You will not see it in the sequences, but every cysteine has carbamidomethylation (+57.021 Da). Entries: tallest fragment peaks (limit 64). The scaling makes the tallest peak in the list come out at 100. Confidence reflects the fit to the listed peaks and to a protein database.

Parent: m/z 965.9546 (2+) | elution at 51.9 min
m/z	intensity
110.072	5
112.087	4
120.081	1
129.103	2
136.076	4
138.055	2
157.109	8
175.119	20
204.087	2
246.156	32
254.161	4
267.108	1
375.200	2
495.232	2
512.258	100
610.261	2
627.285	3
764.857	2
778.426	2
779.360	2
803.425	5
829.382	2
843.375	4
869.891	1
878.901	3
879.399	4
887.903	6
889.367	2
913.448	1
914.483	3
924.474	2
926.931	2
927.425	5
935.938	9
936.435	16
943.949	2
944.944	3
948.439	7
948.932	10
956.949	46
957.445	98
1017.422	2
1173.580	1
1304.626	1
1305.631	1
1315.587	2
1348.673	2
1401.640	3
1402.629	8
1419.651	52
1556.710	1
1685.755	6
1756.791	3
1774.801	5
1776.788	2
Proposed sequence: RPFSQGLQQMMDHEAR
Confidence in the match: 99%
Formula: C80H127N27O25S2; Monoisotopic mass: 1929.8938 Da; Error: +0.4 ppm; Share of listed intensity explained: 84%; Measured neutral mass: 1929.895 Da; Residues whose order the peaks leave open: F3-Q5, G6-Q8
What each peak is:
110.072	imm H
112.087	imm R-NH3
120.081	imm F
157.109	y1-H2O
175.119	y1
246.156	y2
254.161	b2
267.108	internal HE
375.200	y3
495.232	y4-NH3
512.258	y4
610.261	y5-NH3
627.285	y5
843.375	b14++
869.891	b15-H2O++
878.901	b15++
879.399	y15-NH3++
887.903	y15++
889.367	y7
914.483	b8
956.949	precursor-H2O++
957.445	precursor-NH3++
1017.422	y8
1173.580	b10
1304.626	b11
1305.631	b11 13C
1315.587	y11
1401.640	b12-H2O
1402.629	b12-NH3
1419.651	b12
1556.710	b13
1685.755	b14
1756.791	b15
1774.801	y15

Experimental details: Sample organism: Homo sapiens. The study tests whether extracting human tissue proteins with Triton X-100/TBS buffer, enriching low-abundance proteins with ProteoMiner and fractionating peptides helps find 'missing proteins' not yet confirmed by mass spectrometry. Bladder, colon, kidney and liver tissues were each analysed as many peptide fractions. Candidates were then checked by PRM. Experimental condition: material: kidney tissue; method: LC-MS/MS, Q Exactive HF. The protease here was trypsin. Fragmentation technique: HCD.